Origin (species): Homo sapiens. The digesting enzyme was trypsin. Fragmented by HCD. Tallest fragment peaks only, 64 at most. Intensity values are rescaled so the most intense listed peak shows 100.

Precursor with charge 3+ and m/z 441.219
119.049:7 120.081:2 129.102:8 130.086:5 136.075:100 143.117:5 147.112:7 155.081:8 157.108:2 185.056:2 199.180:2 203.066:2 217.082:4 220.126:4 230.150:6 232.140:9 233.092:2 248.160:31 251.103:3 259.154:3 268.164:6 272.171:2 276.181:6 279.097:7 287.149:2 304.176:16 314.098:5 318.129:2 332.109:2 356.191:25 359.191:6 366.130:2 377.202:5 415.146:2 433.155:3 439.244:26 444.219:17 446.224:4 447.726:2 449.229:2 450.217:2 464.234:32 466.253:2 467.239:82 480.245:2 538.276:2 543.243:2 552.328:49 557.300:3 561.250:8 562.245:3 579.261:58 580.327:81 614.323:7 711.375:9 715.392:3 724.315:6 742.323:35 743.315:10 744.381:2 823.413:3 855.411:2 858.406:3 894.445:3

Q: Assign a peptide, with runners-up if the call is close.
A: RFYLYDSETK (confidence 99%)

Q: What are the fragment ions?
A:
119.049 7 n/a
120.081 2 immonium F
129.102 8 y1-H2O
130.086 5 y1-NH3
136.075 100 immonium Y
143.117 5 n/a
147.112 7 y1
155.081 8 n/a
157.108 2 n/a
185.056 2 internal DS-H2O
199.180 2 n/a
203.066 2 internal DS
217.082 4 internal SE
220.126 4 n/a
230.150 6 y2-H2O
232.140 9 n/a
233.092 2 n/a
248.160 31 y2
251.103 3 internal YD-CO
259.154 3 n/a
268.164 6 n/a
272.171 2 n/a
276.181 6 a2
279.097 7 internal YD
287.149 2 b2-NH3
304.176 16 b2
314.098 5 internal DSE-H2O
318.129 2 internal SET
332.109 2 internal DSE
356.191 25 n/a
359.191 6 y3-H2O
366.130 2 internal YDS
377.202 5 y3
415.146 2 n/a
433.155 3 internal DSET
439.244 26 a3
444.219 17 n/a
446.224 4 y4-H2O
447.726 2 n/a
449.229 2 b3-H2O
450.217 2 b3-NH3
464.234 32 y4
466.253 2 n/a
467.239 82 b3
480.245 2 n/a
538.276 2 n/a
543.243 2 n/a
552.328 49 a4
557.300 3 n/a
561.250 8 y5-H2O
562.245 3 n/a
579.261 58 y5
580.327 81 b4
614.323 7 n/a
711.375 9 n/a
715.392 3 n/a
724.315 6 y6-H2O
742.323 35 y6
743.315 10 n/a
744.381 2 n/a
823.413 3 n/a
855.411 2 y7
858.406 3 b6
894.445 3 n/a

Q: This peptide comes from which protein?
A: Matrilysin (MMP7, P09237), residues 41 to 50.

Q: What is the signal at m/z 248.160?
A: The signal at m/z 248.160 is annotated y2: the last 2 residues (TK), charge 1+.

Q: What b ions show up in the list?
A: b2, b3, b4 and b6.

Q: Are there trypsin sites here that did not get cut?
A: 1, on the C-terminal side of R1.